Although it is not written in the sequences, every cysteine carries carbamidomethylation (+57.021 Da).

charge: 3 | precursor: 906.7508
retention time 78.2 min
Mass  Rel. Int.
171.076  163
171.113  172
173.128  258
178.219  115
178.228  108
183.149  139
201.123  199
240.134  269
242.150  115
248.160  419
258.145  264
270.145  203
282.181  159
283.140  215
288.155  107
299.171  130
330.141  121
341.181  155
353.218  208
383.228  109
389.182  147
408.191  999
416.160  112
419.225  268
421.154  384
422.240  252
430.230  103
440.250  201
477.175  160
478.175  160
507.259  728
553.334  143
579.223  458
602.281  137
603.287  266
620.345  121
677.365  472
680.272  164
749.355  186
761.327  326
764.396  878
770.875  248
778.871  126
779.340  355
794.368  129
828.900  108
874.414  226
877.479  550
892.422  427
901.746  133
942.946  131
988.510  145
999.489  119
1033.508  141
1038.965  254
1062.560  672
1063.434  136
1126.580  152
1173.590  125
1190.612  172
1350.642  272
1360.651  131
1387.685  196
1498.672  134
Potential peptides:
- TGP[Oxidation]CFTVISNQM[Oxidation]CQGQLSGIVCTK 0.50
Observed mass: 2717.231 Da
Assignments: y2 248.160 | y3 408.191 | y4 507.259 | y5 620.345 | y6 677.365 | y7 764.396 | y8 877.479 | y10 1062.560 | y11 1190.612 | y12 1350.642 | b5 579.223 | b6 680.272 | b7 779.340 | b8 892.422 | y9-NH3 988.510 | y11-NH3 1173.590 | b7-H2O 761.327 | b8-H2O 874.414 | GP[Oxidation] internal 171.076 | GI internal 171.113 | TV-CO internal 173.128 | TV internal 201.123 | LSG-H2O internal 240.134 | QL internal 242.150 | LSG internal 258.145 | GQL internal 299.171 | SNQ internal 330.141 | P[Oxidation]CF internal 421.154 | SNQM[Oxidation] internal 477.175 | GP[Oxidation]CF internal 478.175

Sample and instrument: Sample species: Homo sapiens. Cleaved with trypsin. Setup: Orbitrap Fusion Lumos, HCD.